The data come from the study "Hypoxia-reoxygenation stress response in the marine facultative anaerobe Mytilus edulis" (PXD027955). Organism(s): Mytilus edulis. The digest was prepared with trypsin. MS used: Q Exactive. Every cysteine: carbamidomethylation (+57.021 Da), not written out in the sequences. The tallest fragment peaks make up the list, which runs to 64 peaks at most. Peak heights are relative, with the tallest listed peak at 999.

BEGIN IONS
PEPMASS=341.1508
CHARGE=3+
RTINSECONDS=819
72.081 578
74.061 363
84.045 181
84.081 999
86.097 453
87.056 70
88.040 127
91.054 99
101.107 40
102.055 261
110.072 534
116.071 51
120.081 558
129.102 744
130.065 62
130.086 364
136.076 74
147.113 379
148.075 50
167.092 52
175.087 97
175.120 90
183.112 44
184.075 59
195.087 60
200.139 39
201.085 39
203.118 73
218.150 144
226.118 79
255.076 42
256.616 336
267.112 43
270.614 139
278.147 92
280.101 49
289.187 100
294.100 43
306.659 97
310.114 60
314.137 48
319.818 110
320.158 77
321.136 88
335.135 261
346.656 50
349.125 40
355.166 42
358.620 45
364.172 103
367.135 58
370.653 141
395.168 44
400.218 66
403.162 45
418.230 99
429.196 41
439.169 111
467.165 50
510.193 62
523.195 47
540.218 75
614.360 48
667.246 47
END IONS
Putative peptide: M(ox)FDGHEAAK (prob. 99%)
Formula: C43H64N12O15S
Calculated mass: 1020.4335 Da
Error: -2.8 ppm
Intensity explained: 61%
Bonds covered: 7 of 8
Measured neutral mass: 1020.431 Da
Stretches of unproven order: M1-F2
Matched peaks: 74.061 y1 2+ | 84.045 imm E-H2O | 84.081 imm K-NH3 | 88.040 imm D | 101.107 imm K | 102.055 imm E | 110.072 imm H | 120.081 imm F | 129.102 y1-H2O | 130.086 y1-NH3 | 147.113 y1 | 200.139 y2-H2O | 218.150 y2 | 267.112 a2 | 278.147 y5 2+ | 289.187 y3 | 306.659 y6 2+ | 310.114 int(DGH) | 319.818 precursor-CH4SO 3+ | 355.166 y7-H2O 2+ | 364.172 y7 2+ | 367.135 b6 2+ | 395.168 int(GHEA) | 400.218 y4-H2O | 403.162 b4-CH4SO | 418.230 y4 | 429.196 y8-NH3 2+ | 467.165 b4 | 540.218 b5-CH4SO